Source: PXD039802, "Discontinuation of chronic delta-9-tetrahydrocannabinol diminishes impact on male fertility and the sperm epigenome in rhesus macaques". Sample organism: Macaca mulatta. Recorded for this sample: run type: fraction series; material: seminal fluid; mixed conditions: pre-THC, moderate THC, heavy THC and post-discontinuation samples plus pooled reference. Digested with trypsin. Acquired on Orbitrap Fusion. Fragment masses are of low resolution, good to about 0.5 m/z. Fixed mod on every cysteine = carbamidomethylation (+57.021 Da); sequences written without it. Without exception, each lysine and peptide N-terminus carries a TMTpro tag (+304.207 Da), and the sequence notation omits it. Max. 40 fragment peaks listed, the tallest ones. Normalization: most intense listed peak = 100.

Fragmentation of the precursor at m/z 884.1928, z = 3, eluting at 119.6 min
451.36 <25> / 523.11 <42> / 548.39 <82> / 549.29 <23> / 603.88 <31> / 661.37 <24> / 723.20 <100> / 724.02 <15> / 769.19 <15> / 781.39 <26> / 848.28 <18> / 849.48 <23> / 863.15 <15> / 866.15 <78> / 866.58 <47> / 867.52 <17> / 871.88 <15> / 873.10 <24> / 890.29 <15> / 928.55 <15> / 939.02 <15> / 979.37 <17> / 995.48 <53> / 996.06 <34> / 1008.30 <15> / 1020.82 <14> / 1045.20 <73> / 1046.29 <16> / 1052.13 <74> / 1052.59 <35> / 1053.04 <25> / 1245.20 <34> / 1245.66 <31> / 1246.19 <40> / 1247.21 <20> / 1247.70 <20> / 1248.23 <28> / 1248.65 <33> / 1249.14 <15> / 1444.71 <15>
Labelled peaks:
mz,ion
451.36,y1
548.39,y2
661.37,y3
603.88,y5 2+
781.39,b4
1444.71,b10
723.20,b10 2+
939.02,b11 2+
995.48,b12 2+
1052.13,b13 2+
549.29,y2 M+1
Best match: FSIEGSYQLDKILPK (confidence 99%)
Chemical formula: C105[13C]21H203N21[15N]6O33
Monoisotopic mass: 2649.5563 Da
Mass error: +0.1 ppm
Cleavages seen: 6 of 14
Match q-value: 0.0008